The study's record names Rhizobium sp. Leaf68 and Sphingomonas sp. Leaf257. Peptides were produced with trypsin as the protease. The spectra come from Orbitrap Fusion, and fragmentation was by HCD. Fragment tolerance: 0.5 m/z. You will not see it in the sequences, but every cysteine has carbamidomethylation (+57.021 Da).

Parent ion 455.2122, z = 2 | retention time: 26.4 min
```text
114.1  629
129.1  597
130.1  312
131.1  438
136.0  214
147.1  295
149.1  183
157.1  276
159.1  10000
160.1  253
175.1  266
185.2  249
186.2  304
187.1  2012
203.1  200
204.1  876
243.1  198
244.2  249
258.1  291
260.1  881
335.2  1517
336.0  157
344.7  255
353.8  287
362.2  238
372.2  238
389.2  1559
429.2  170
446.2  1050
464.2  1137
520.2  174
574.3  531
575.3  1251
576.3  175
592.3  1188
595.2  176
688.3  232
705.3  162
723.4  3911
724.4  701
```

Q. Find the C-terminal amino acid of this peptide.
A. Lysine, i.e. K.

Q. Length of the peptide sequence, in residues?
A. Residues: 8.

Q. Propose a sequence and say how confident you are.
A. SVMQEMGK (high, 99%)

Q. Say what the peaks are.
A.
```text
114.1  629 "unassigned"
129.1  597 "y1-H2O"
130.1  312 "unassigned"
131.1  438 "unassigned"
136.0  214 "unassigned"
147.1  295 "y1"
149.1  183 "unassigned"
157.1  276 "unassigned"
159.1  10000 "a2"
160.1  253 "unassigned"
175.1  266 "unassigned"
185.2  249 "unassigned"
186.2  304 "y2-H2O"
187.1  2012 "b2"
203.1  200 "unassigned"
204.1  876 "y2"
243.1  198 "unassigned"
244.2  249 "unassigned"
258.1  291 "unassigned"
260.1  881 "unassigned"
335.2  1517 "y3"
336.0  157 "unassigned"
344.7  255 "unassigned"
353.8  287 "unassigned"
362.2  238 "y6++"
372.2  238 "unassigned"
389.2  1559 "unassigned"
429.2  170 "b4-NH3"
446.2  1050 "unassigned"
464.2  1137 "y4"
520.2  174 "unassigned"
574.3  531 "y5-H2O"
575.3  1251 "b5"
576.3  175 "b5 isotope"
592.3  1188 "y5"
595.2  176 "unassigned"
688.3  232 "b6-H2O"
705.3  162 "y6-H2O"
723.4  3911 "y6"
724.4  701 "y6 isotope"
```